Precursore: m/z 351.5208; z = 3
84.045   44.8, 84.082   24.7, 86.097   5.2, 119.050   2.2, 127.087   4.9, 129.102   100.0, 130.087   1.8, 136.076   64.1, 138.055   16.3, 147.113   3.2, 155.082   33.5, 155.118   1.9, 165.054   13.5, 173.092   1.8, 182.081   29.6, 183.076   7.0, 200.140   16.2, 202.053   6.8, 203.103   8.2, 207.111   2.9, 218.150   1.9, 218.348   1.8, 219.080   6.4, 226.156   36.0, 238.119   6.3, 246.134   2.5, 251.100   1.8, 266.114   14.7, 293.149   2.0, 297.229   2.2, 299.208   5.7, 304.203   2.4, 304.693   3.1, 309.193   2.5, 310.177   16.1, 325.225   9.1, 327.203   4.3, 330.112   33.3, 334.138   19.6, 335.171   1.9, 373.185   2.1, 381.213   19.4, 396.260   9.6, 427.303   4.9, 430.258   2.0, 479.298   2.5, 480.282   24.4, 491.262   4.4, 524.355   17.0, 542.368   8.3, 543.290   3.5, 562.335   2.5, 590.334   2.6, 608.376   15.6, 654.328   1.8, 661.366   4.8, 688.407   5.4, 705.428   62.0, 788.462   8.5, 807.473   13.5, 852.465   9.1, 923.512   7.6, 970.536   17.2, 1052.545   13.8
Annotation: y1 (182.081), y2 (310.177), y3 (381.213), y4 (480.282), y5 (608.376), y5^2+ (304.693), y6 (705.428), y7 (852.465), y2-NH3 (293.149), y6-NH3 (688.407), y7-CH4SO (788.462), b2-H2O (183.076), b3-H2O (330.112), b6-H2O (654.328), b8-CH4SO (807.473), a2 (173.092), p (1052.545), internal KVA (299.208), internal PKV (325.225), internal PKVA (396.260), internal KVAK (427.303), internal PKVAK (524.355), imm(E-H2O) (84.045), imm(K-NH3) (84.082), imm(Y) (136.076)
Ranked matches:
* EAM[+15.9949]PKVAKY | 99%
PTMs: oxidation on M3
Elemental formula: C47H77N11O14S
Monoisotopic mass: 1051.5372 Da
Bonds covered: 7 of 8
From protein: Heme-binding protein 1 (HEBP1, Q9NRV9)
Protein's organism: Homo sapiens

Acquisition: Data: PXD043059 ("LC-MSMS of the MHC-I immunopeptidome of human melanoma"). organism=Homo sapiens. Recorded for this sample: extract: MHC class I immunoprecipitated peptides. The workflow contained no protease digestion step. The instrument used was orbitrap.